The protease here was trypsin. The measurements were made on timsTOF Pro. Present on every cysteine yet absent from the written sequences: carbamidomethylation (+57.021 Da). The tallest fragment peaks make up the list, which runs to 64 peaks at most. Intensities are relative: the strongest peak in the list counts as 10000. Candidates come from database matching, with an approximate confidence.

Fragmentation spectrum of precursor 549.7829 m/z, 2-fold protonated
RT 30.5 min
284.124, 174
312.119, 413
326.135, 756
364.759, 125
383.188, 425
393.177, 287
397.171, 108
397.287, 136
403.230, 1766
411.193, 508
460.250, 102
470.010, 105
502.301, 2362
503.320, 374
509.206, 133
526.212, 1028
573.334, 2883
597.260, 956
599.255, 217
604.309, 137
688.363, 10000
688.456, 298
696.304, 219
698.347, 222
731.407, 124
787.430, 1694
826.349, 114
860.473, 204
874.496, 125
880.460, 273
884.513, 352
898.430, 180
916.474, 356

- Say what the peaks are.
  y3	403.230
y4	502.301
y5	573.334
y6	688.363
y7	787.430
y8	916.474
b3	312.119
b4	411.193
b5	526.212
b6	597.260
b4-H2O	393.177
a3	284.124

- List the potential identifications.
  1) [Gln->pyro-Glu]-QAEVDAVLDR (fairly high)

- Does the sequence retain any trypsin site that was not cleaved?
  It has none.

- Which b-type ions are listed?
  b3, b4, b5 and b6.

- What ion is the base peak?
  The peak at m/z 688.363 belongs to y6, i.e. the last 6 residues (DAVLDR), charge 1+.

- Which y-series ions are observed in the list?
  y3, y4, y5, y6, y7 and y8.